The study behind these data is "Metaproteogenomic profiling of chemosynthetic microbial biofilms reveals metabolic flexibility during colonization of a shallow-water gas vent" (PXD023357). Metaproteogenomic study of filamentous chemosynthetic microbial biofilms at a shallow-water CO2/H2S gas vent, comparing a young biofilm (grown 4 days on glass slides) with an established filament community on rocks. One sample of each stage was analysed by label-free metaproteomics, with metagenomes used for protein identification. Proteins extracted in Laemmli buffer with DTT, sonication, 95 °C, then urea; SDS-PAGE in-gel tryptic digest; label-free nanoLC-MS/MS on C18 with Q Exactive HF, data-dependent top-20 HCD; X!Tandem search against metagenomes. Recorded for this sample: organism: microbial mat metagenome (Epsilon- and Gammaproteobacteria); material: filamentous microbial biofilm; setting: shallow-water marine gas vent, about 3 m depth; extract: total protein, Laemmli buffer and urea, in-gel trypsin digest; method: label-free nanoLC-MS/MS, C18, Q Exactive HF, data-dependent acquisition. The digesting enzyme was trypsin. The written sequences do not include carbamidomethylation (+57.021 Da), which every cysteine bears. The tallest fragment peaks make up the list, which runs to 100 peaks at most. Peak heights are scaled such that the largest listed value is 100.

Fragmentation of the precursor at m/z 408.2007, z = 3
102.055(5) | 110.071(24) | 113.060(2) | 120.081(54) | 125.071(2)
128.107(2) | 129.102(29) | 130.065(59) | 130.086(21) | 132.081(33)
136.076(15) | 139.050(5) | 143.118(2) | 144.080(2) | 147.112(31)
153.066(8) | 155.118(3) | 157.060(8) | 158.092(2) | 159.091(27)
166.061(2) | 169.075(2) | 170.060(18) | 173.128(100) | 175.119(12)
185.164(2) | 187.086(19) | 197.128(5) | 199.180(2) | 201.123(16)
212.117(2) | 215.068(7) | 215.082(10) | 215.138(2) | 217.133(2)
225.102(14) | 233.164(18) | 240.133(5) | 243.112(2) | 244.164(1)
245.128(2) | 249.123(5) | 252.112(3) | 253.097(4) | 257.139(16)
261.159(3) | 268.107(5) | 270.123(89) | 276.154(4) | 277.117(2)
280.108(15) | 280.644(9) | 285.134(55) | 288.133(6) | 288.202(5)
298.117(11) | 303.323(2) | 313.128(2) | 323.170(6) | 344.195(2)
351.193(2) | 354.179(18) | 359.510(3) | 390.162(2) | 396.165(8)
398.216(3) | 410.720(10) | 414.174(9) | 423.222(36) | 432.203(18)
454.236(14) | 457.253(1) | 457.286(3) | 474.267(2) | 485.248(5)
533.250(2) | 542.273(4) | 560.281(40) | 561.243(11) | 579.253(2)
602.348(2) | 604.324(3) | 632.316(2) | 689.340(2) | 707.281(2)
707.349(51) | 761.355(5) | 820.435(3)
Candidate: EWSLFHFEK (prob. 0.50) or EWSIFHFEK (prob. 0.50)
Ions assigned under the best match: 102.06 is a1 | 110.07 is immonium H | 120.08 is immonium F | 129.10 is y1-H2O | 130.09 is y1-NH3 | 147.11 is y1 | 159.09 is immonium W | 212.12 is y3²⁺ | 276.15 is y2 | 280.64 is y4²⁺ | 288.13 is a2 | 298.12 is b2-H2O | 354.18 is y5²⁺ | 396.17 is internal HFE-H2O | 398.22 is internal LFH | 410.72 is y6²⁺ | 414.17 is internal HFE | 423.22 is y3 | 432.20 is internal FHF | 454.24 is y7²⁺ | 485.25 is internal SLFH | 542.27 is y4-H2O | 560.28 is y4 | 561.24 is internal FHFE | 689.34 is y5-H2O | 707.35 is y5 | 820.44 is y6